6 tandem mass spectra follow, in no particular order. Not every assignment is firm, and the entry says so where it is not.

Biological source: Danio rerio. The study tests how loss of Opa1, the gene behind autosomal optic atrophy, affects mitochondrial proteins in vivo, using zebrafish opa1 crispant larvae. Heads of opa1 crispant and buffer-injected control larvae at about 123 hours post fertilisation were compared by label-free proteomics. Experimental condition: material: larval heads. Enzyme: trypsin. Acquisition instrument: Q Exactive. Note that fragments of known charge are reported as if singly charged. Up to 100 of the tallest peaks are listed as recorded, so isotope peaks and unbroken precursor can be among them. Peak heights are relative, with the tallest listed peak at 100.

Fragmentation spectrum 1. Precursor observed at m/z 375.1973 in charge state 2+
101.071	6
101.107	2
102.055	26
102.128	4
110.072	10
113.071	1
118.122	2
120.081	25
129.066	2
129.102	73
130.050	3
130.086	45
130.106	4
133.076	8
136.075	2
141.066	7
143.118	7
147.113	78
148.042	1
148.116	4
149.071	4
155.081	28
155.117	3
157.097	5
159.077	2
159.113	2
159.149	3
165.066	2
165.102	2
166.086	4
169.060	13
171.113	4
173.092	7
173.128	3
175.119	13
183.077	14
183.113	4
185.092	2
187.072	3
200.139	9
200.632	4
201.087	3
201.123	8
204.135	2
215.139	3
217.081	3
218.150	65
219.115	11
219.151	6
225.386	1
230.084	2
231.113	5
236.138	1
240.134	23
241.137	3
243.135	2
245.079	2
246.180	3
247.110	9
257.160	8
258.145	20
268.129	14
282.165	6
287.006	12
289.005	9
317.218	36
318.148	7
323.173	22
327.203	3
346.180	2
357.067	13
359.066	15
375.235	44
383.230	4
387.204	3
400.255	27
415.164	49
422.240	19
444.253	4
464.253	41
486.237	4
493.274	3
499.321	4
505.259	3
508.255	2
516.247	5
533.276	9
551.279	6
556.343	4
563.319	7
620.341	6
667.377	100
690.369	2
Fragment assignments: y1 +K at 147.113, y2 +A at 218.150, y3 +V at 317.218, y4 +M[+15.9949] at 464.253, y5 +V at 563.319, y5^2+ at 282.165, y6 +G at 620.341, b2 +EG at 187.072, y1-H2O at 129.102, y1-NH3 at 130.086, y2-H2O at 200.139, y2-NH3 at 201.123, y4-CH4SO at 400.255, y5-CH4SO at 499.321, y6-CH4SO at 556.343, b2-H2O at 169.060, b3-H2O at 268.129, b4-H2O at 415.164, a1 at 102.055, a2 at 159.077, a3 at 258.145, int. VA-CO at 143.118, int. GV at 157.097, int. VA at 171.113, int. VM[+15.9949]-CO at 219.115, int. VM[+15.9949] at 247.110, int. M[+15.9949]VA at 318.148, int. VM[+15.9949]V at 346.180, immonium K at 101.107, y1-H2O isotope at 130.106, y1 isotope at 148.116, y2 isotope at 219.151
Peptide call: EGVM[+15.9949]VAK, secure, 98%

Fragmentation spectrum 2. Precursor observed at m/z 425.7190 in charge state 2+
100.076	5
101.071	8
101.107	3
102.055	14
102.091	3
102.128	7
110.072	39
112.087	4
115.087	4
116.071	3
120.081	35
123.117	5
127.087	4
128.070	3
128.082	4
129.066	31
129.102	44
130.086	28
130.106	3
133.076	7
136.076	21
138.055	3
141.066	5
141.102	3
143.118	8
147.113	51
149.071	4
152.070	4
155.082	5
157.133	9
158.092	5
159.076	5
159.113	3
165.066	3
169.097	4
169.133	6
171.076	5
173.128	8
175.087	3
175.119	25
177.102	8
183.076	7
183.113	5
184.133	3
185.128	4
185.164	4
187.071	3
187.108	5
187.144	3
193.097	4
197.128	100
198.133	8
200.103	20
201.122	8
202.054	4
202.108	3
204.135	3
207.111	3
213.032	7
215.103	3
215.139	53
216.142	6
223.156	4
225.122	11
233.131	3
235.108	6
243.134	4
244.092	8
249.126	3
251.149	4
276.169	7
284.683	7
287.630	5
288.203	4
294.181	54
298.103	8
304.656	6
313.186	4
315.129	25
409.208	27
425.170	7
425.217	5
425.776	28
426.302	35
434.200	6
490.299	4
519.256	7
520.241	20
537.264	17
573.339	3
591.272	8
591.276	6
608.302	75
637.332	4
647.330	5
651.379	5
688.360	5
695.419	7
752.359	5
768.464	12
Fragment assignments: y1 +K at 147.113, y2 +F at 294.181, y3 +D at 409.208, y4 +Q at 537.264, y5 +A at 608.302, y5^2+ at 304.656, b2 +EI at 243.134, y1-H2O at 129.102, y1-NH3 at 130.086, y2-H2O at 276.169, y4-H2O at 519.256, y4-NH3 at 520.241, y5-NH3 at 591.276, b2-H2O at 225.122, a1 at 102.055, a2 at 215.139, int. IAQ at 313.186, int. AQD at 315.129, immonium Q at 101.071, immonium K at 101.107, immonium F at 120.081, y1-H2O isotope at 130.106, a2 isotope at 216.142
Peptide call: EIAQDFK, favoured, 80%

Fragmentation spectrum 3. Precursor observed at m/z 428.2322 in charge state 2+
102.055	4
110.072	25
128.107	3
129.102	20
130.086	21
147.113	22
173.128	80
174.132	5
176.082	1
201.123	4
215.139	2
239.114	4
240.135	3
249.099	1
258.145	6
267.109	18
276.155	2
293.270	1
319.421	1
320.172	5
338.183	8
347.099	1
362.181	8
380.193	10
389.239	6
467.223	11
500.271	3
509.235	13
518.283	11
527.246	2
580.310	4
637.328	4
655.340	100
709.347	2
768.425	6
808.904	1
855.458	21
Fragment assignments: y1 +K at 147.113, y2 +E at 276.155, y3 +L at 389.239, y4 +E at 518.283, y5 +H at 655.340, y6 +I at 768.425, b2 +SI at 201.123, b3 +H at 338.183, b4 +E at 467.223, b5 +L at 580.310, b6 +E at 709.347, y1-H2O at 129.102, y1-NH3 at 130.086, y2-H2O at 258.145, y4-H2O at 500.271, y5-H2O at 637.328, b3-H2O at 320.172, a2 at 173.128, precursor at 855.458, int. HE-CO at 239.114, int. HE-H2O at 249.099, int. HE at 267.109, int. IHE-H2O at 362.181, int. IHE at 380.193, int. HELE at 509.235, immonium E at 102.055, immonium H at 110.072, a2 isotope at 174.132
Peptide call: SIHELEK, probable, 95%

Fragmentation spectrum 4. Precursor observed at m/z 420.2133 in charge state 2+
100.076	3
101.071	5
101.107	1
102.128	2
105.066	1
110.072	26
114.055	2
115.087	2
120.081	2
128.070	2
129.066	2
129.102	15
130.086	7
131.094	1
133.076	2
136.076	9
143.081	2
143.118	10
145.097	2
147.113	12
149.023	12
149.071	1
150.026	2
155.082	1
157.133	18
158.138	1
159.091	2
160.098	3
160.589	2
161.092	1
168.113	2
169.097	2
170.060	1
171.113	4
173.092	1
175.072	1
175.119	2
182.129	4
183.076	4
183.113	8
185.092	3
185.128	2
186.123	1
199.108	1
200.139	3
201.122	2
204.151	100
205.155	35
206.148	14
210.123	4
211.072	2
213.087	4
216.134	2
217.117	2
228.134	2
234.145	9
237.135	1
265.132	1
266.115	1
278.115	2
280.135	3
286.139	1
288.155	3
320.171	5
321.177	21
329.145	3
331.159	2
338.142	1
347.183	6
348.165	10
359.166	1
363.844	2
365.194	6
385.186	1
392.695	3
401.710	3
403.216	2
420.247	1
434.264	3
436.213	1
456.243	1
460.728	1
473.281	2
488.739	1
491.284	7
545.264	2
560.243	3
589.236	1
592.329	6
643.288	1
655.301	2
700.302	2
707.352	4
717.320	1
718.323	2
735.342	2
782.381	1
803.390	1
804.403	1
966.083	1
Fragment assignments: nothing assigned
Peptide call: no peptide assigned

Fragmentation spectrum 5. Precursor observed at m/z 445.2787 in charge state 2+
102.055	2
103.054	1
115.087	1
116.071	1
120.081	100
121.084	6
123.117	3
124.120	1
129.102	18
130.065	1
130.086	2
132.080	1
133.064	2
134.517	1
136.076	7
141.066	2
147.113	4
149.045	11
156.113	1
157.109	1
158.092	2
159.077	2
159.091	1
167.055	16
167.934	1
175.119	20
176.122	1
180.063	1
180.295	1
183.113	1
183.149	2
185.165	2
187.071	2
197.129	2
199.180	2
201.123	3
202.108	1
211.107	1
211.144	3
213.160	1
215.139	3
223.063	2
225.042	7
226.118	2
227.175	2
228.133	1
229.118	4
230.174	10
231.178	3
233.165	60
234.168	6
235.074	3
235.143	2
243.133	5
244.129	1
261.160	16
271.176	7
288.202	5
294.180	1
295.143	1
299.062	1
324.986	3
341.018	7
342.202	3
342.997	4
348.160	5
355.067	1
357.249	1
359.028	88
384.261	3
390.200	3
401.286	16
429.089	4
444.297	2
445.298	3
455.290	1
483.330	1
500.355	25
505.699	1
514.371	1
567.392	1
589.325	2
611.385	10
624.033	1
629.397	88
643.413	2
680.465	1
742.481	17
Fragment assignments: y1 +R at 175.119, y2 +L at 288.202, y3 +L at 401.286, y4 +V at 500.355, y5 +E at 629.397, y6 +L at 742.481, b2 +FL at 261.160, b3 +E at 390.200, y1-H2O at 157.109, y1-NH3 at 158.092, y2-NH3 at 271.176, y3-NH3 at 384.261, y4-NH3 at 483.330, y5-H2O at 611.385, a2 at 233.165, int. VL-CO at 185.165, int. LL-CO at 199.180, int. EV-CO at 201.123, int. EV-H2O at 211.107, int. VL at 213.160, int. LE-CO at 215.139, int. LL at 227.175, int. EV at 229.118, int. LE at 243.133, int. LEV at 342.202, immonium E at 102.055, immonium F at 120.081, immonium F isotope at 121.084, y1 isotope at 176.122, a2 isotope at 234.168
Peptide call: FLEVLLR, probable, 95%

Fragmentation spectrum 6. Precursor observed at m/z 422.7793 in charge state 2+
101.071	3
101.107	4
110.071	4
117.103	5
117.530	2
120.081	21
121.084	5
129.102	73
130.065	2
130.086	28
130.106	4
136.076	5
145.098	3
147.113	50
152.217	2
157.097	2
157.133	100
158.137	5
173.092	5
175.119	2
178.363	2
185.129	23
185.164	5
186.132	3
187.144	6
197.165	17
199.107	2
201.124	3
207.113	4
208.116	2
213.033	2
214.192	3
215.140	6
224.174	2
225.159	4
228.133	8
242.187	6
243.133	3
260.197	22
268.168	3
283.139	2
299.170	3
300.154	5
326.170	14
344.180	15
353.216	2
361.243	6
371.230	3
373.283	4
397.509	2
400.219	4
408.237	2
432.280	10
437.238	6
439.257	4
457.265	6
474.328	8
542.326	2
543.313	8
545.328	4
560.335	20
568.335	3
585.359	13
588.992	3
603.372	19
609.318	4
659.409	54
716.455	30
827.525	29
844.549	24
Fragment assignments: y1 +K at 147.113, y2 +L at 260.197, y3 +L at 373.283, y4 +T at 474.328, y5 +E at 603.372, y6 +I at 716.455, b2 +KI at 242.187, b3 +E at 371.230, b5 +TL at 585.359, y1-H2O at 129.102, y1-NH3 at 130.086, b2-H2O at 224.174, b2-NH3 at 225.159, b3-H2O at 353.216, b5-NH3 at 568.335, a1 at 101.107, a2 at 214.192, precursor at 844.549, int. IET-H2O at 326.170, int. IET at 344.180, int. IETL at 457.265, y1-H2O isotope at 130.106
Peptide call: KIETLLK, probable, 95%